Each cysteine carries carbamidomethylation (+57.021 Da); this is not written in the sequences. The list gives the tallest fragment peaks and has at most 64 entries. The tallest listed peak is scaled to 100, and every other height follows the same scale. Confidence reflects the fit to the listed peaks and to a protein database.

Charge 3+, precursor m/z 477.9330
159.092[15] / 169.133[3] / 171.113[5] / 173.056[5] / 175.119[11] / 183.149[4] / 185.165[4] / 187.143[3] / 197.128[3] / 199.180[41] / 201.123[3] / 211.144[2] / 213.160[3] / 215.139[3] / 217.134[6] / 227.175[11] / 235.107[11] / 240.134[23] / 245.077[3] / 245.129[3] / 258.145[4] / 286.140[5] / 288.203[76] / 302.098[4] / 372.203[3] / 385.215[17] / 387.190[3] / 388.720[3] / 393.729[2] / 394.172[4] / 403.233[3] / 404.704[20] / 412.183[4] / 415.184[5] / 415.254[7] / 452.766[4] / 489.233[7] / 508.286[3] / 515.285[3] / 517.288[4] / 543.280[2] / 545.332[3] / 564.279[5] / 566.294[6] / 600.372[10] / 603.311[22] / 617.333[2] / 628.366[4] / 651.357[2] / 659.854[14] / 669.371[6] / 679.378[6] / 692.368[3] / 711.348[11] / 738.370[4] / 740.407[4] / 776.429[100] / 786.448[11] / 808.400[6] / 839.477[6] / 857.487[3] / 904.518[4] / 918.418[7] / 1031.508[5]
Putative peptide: ILGDEKPIYDIR
Estimated confidence: confident
PTMs: none
Calculated monoisotopic mass: 1430.7769 Da
Mass error: +0.2 ppm
Cleavages seen: 10 of 11
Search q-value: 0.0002
Protein: Oxaloacetate decarboxylase alpha chain (oadA, O67544)
Species: Aquifex aeolicus
Observed mass: 1430.777 Da
Assignments: y6 (776.429) | y2 (288.203) | a2 (199.180) | internal EK-H2O (240.134) | y10²⁺ (603.311) | y3-H2O (385.215) | y11²⁺ (659.854) | y1 (175.119) | b2 (227.175) | internal PIYD (489.233) | y4 (566.294) | y5 (679.378) | internal LG (171.113) | internal LGDE (415.184) | b10-NH3²⁺ (564.279) | internal GD (173.056) | internal LGD (286.140) | internal PI-CO (183.149) | y7 (904.518) | y7²⁺ (452.766) | internal GDE (302.098) | y8²⁺ (517.288) | internal EK (258.145) | y6²⁺ (388.720) | b9²⁺ (515.285) | y3 (403.233) | y8-H2O²⁺ (508.286) | internal DE (245.077) | internal PI (211.144)

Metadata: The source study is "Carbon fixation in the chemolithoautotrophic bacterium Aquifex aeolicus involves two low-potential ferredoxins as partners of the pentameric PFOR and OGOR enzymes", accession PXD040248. The sample comes from Aquifex aeolicus. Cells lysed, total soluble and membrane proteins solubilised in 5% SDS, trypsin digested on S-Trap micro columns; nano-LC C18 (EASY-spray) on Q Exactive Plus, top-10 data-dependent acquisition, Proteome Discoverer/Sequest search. Recorded for this sample: strain: VF5; material: cells; medium: SME mineral medium with thiosulfate under H2/CO2; time: late exponential phase; extract: total protein extract (5% SDS), S-Trap digestion. The protein sample was treated with trypsin for digestion. Fragmentation mode: HCD.